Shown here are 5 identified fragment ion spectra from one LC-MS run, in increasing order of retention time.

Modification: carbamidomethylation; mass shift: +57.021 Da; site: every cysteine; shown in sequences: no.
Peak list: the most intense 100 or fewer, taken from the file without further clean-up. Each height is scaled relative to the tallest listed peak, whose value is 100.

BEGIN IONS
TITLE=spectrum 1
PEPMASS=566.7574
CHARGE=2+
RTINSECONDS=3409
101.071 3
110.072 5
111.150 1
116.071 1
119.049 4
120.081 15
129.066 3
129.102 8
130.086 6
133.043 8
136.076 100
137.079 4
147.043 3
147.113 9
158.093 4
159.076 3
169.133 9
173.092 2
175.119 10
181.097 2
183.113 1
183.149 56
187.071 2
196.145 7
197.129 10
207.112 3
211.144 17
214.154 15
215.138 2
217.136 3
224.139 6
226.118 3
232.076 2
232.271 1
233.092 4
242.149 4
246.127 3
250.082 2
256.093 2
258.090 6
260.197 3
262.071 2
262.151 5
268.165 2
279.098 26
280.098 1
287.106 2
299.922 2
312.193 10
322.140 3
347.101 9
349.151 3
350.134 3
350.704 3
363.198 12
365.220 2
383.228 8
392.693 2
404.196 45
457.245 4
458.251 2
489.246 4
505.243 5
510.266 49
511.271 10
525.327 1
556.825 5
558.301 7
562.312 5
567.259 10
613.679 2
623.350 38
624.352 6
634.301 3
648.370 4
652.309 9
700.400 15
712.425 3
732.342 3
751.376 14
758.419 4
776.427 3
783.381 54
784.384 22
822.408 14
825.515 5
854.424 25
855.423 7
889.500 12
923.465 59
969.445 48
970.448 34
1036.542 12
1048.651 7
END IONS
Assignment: YN(deam)ACIFTSR (prob. 99%)
Modifications: deamidation on N2
Bond coverage: 8 of 8
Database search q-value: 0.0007
Order not shown by the fragments: none
Explained peaks:
175.119	y_1
262.151	y_2
363.198	y_3
510.266	y_4
623.350	y_5
783.381	y_6
854.424	y_7
969.445	y_8
279.098	b_2
350.134	b_3
158.093	y_1-NH3
262.071	b_2-NH3
322.140	a_3
159.076	internal N(deam)A-CO
187.071	internal N(deam)A
232.076	internal AC
347.101	internal N(deam)AC
120.081	immonium F
133.043	immonium C(cam)
136.076	immonium Y
137.079	immonium Y isotope
280.098	b_2 isotope
511.271	y_4 isotope
624.352	y_5 isotope
784.384	y_6 isotope
855.423	y_7 isotope
970.448	y_8 isotope

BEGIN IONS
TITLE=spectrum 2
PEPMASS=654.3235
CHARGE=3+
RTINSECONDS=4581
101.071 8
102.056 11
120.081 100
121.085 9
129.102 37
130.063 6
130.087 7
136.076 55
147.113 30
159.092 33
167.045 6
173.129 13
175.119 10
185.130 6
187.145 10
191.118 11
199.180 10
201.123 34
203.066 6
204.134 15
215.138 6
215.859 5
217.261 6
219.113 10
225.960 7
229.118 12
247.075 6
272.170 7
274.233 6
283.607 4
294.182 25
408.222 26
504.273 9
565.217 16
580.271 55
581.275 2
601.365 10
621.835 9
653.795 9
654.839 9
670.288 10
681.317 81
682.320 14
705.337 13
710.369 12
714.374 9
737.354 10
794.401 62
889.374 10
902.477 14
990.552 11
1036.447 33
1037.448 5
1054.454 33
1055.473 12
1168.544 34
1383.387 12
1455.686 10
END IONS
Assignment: YQYHLDSFIITGN(deam)NFK (prob. 90%) / YQYHLDSFIITGNN(deam)FK (prob. 5%)
Modifications: deamidation on N13
Bond coverage: 8 of 15
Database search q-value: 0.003
Order not shown by the fragments: Y1-L5, D6-F8, G12-N13
Explained peaks, taking the likeliest candidate:
147.113	y_1
294.182	y_2
408.222	y_3
580.271	y_5
681.317	y_6
794.401	y_7
705.337	b_5
1054.454	b_8
129.102	y_1-H2O
130.087	y_1-NH3
889.374	b_7-H2O
1036.447	b_8-H2O
187.145	internal IT-CO
201.123	internal LD-CO
203.066	internal DS
215.138	internal IT
229.118	internal LD
101.071	immonium Q
120.081	immonium F
136.076	immonium Y
121.085	immonium F isotope
581.275	y_5 isotope
682.320	y_6 isotope
1037.448	b_8-H2O isotope

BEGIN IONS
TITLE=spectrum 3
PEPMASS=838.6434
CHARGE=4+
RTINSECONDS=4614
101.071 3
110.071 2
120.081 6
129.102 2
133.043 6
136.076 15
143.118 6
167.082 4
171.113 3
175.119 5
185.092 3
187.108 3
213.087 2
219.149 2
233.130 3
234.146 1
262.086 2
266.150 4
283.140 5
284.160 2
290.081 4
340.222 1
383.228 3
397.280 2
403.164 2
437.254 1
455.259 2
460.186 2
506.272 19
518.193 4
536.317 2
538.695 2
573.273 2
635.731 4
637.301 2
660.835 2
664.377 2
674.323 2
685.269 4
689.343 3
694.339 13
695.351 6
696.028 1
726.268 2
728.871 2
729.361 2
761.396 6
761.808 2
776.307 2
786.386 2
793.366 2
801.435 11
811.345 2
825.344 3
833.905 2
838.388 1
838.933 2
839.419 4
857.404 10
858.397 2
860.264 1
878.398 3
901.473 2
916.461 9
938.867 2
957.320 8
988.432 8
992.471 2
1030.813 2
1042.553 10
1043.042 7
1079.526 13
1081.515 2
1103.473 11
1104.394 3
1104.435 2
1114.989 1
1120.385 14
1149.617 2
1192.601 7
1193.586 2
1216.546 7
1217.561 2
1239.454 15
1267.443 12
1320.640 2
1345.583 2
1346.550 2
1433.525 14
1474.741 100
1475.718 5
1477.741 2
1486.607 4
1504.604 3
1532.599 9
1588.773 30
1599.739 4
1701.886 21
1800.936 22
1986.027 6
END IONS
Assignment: YPDAM(ox)NHCDFPSVVLNPGQLYDHQVVYR as its M+1 isotope (prob. 95%)
Modifications: oxidation on M5
Bond coverage: 19 of 27
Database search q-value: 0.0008
Order not shown by the fragments: Y1-P2, A4-D9, P11-S12, V26-Y27
Explained peaks:
175.119	y_1
437.254	y_3
536.317	y_4
664.377	y_5
801.435	y_6
916.461	y_7
1079.526	y_8
1192.601	y_9
660.835	y_10++
689.343	y_11++
1474.741	y_12
1588.773	y_13
1701.886	y_14
1800.936	y_15
1042.553	y_18++
992.471	y_25+++
1030.813	y_26+++
1120.385	b_9
1267.443	b_10
726.268	b_12++
825.344	b_14++
728.871	y_12-H2O++
729.361	y_12-NH3++
786.386	y_13-NH3++
1433.525	b_12-H2O
1486.607	b_13-CH4SO
1532.599	b_13-H2O
233.130	a_2
1239.454	a_10
838.388	parent++++
167.082	internal PS-H2O
185.092	internal PS
187.108	internal SV
213.087	internal PD
262.086	internal M(ox)N
266.150	internal PSV-H2O
283.140	internal PGQ
284.160	internal PSV
383.228	internal PSVV
101.071	immonium Q
110.071	immonium H
120.081	immonium F
133.043	immonium C(cam)
136.076	immonium Y

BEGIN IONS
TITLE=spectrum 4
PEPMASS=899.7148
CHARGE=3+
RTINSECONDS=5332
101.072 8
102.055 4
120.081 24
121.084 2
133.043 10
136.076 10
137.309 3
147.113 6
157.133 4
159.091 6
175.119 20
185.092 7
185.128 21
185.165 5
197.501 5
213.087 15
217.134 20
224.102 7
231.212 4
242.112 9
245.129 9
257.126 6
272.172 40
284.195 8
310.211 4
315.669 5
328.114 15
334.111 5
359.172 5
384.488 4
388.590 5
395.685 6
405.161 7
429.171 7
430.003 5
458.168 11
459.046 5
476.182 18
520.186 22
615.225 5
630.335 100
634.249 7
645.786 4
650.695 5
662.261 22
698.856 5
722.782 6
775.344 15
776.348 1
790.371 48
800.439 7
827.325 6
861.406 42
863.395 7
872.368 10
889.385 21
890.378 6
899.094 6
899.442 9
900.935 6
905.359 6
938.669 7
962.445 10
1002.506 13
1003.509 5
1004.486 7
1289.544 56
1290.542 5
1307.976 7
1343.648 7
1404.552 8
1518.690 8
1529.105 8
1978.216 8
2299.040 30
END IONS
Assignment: (ac)-AQSM(ox)WLNPFCDPDDTACPFNPR (prob. 85%) / none of these (prob. 15%)
Modifications: acetylation on the N-terminus and oxidation on M4
Bond coverage: 12 of 21
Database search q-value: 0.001
Order not shown by the fragments: A1-Q2, S3-M4, P8-D11, P12-D14, P18-N20
Explained peaks:
175.119	y_1
272.172	y_2
630.335	y_5
315.669	y_5++
790.371	y_6
395.685	y_6++
861.406	y_7
962.445	y_8
1289.544	y_11
242.112	b_2
476.182	b_4
662.261	b_5
775.344	b_6
889.385	b_7
224.102	b_2-H2O
458.168	b_4-H2O
872.368	b_7-NH3
185.092	internal DP-CO
213.087	internal DP
217.134	internal PF-CO
245.129	internal PF
328.114	internal DPD
359.172	internal NPF
405.161	internal PFC
520.186	internal PFCD
101.072	immonium Q
120.081	immonium F
133.043	immonium C(cam)
159.091	immonium W
121.084	immonium F isotope
776.348	b_6 isotope
1290.542	y_11 isotope

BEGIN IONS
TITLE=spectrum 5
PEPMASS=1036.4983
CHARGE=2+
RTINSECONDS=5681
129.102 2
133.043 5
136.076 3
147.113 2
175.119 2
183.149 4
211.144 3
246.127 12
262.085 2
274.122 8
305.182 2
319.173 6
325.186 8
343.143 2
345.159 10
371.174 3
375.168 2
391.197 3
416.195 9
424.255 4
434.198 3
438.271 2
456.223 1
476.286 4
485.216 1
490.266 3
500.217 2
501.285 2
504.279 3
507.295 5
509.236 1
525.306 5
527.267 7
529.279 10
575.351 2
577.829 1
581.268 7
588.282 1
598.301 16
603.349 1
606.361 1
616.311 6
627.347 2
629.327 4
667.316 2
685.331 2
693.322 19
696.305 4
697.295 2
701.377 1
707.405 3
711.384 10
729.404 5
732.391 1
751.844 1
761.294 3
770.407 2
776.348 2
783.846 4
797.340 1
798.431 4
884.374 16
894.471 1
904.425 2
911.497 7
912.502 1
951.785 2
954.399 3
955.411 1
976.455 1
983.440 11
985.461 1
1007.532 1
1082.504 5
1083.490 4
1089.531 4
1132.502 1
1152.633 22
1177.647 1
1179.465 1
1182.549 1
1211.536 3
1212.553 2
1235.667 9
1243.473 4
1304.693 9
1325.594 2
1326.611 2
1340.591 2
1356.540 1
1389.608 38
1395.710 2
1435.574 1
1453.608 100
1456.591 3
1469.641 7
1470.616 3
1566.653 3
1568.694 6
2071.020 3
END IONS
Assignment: GILGYVEEEVVSTDFN(deam)GSR (prob. 98%)
Modifications: deamidation on N16
Bond coverage: 12 of 18
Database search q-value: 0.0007
Order not shown by the fragments: G1-Y5, T13-D14, G17-S18
Explained peaks:
175.119	y_1
319.173	y_3
434.198	y_4
581.268	y_5
797.340	y_7
884.374	y_8
983.440	y_9
1082.504	y_10
1211.536	y_11
1340.591	y_12
1469.641	y_13
1568.694	y_14
504.279	b_5
603.349	b_6
732.391	b_7
1089.531	b_10
416.195	y_4-H2O
776.348	y_14-NH3++
476.286	a_5
575.351	a_6
136.076	immonium Y

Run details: Species: Drosophila melanogaster. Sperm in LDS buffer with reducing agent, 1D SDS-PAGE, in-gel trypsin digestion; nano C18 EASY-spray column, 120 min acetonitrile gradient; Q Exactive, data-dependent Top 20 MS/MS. The sample: strain: w1118; material: sperm from seminal vesicles; time: 7 days old; medium: cornmeal medium. The peptides result from digestion with trypsin. Tandem mass spectra were obtained on Q Exactive.